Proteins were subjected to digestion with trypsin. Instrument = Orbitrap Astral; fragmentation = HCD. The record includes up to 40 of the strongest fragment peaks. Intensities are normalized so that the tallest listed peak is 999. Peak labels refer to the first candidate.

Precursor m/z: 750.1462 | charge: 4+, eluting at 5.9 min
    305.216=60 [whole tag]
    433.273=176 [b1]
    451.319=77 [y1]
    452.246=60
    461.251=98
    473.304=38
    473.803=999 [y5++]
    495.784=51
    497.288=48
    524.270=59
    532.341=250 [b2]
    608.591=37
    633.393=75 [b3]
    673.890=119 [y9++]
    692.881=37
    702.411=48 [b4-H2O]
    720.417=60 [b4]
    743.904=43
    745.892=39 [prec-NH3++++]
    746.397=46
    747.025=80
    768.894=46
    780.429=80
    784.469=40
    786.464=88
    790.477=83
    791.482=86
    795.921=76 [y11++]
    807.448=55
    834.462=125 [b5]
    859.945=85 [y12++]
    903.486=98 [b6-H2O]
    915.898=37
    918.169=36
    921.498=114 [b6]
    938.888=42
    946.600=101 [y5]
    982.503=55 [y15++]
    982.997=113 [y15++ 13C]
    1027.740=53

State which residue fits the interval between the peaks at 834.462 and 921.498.
The distance between the peaks is 87.036, which fits the residue mass of serine (S), 87.032.

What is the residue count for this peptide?
It has 22 residues.

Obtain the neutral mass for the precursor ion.
First m/z − 1.00728, then × 4: 2996.556 Da.

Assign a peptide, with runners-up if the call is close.
(tmtpro)-QVTSNSLSGTQEDGLDDPRLEK(tmtpro)
Assignment confidence: 0.99
Close rivals: none in contention

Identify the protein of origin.
Alpha-2-macroglobulin receptor-associated protein (LRPAP1, P30533), residues 132 to 153.